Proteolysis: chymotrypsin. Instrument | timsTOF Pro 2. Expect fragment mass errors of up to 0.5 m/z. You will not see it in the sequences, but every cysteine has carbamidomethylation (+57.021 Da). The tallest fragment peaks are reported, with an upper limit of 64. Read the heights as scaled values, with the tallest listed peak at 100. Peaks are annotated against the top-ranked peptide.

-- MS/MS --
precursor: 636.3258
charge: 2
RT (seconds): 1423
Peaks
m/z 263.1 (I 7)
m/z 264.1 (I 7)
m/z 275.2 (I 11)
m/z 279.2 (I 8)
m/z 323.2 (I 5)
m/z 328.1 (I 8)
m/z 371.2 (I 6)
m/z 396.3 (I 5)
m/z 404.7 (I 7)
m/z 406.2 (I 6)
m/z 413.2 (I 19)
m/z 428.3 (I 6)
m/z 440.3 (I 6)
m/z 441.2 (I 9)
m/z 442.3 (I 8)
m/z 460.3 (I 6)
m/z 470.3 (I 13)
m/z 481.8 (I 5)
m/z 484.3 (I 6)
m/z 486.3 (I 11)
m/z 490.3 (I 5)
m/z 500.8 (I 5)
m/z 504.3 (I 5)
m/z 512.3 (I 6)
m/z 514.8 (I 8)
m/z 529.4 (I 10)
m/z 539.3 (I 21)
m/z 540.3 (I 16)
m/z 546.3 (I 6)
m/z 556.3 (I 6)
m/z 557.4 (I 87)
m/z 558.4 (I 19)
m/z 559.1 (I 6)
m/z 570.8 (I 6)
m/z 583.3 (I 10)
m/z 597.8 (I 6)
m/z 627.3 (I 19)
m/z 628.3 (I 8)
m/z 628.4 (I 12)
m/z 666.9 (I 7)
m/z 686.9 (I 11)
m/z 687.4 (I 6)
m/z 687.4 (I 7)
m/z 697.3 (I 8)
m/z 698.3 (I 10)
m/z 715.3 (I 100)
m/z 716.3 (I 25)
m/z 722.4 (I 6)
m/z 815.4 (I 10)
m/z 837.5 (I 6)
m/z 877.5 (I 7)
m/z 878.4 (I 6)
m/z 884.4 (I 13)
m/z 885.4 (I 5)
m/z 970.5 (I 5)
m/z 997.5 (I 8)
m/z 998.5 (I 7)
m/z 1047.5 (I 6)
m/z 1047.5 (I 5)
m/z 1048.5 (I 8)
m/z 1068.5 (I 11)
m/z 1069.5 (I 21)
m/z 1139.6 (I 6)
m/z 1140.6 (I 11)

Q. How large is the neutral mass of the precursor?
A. 1270.637 Da, the result of (m/z minus 1.00728) times 2.

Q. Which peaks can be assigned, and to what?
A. 275.2 y3+ +AAN | 715.3 y7+ | 557.4 b5+ | 884.4 b8+ +PDD | 997.5 b9+ +I | 1068.5 b10+ +A | 371.2 y4-NH3+ | 486.3 y5-NH3+ | 697.3 y7-H2O+ | 698.3 y7-NH3+ | 440.3 b4-H2O+ | 441.2 b4-NH3+ | 539.3 b5-H2O+ | 529.4 a5+ | 627.3 parent-H2O++ | 558.4 b5+ iso1 | 716.3 y7+ iso1 | 885.4 b8+ iso1

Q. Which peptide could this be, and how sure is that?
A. DKLTVPDDIAAN
Confidence in the match: 99%

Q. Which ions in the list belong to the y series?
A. y3 and y7.

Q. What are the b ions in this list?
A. b5, b8, b9 and b10.

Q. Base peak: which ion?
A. The ion observed at m/z 715.3 is y7+. It represents the last 7 residues (PDDIAAN), charge 1+.